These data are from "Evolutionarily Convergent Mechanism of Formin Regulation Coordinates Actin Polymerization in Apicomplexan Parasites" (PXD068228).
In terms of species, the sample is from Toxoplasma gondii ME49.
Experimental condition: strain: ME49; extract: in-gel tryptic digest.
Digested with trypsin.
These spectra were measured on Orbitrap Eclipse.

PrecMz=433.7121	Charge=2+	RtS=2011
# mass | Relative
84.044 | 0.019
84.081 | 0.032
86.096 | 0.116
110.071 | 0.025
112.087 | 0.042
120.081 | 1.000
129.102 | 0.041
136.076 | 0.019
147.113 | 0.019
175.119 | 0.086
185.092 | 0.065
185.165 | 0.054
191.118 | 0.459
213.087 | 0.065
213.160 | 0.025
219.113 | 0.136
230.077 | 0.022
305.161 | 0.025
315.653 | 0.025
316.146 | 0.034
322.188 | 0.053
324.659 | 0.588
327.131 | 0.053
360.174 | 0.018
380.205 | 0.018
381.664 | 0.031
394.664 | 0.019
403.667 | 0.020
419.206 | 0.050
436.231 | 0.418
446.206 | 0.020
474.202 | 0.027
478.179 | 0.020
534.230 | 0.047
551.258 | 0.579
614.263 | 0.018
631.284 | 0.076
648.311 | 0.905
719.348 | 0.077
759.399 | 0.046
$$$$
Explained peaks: 175.119 -> y1, 322.188 -> y2, 436.231 -> y3, 551.258 -> y4, 648.311 -> y5, 324.659 -> y5++, 719.348 -> y6, 360.174 -> y6++, 219.113 -> b2, 305.161 -> y2-NH3, 419.206 -> y3-NH3, 534.230 -> y4-NH3, 631.284 -> y5-NH3, 315.653 -> y5-H2O++, 316.146 -> y5-NH3++, 191.118 -> a2, 185.092 -> int(PD-CO), 213.087 -> int(PD), 230.077 -> int(DN), 327.131 -> int(PDN), 474.202 -> int(PDNF), 112.087 -> R-NH3 immonium, 120.081 -> F immonium
ID: FAPDNFR
Conf.: 0.99
Modifications: none | Intensity explained: 90% | Backbone bonds with an ion: 6 of 6 | Protein match: Ubiquinol cytochrome c oxidoreductase, putative (TGME49_320220, A0A125YZC1) | Protein's organism: Toxoplasma gondii | Precursor neutral mass: 865.410 Da | Stretches of unproven order: none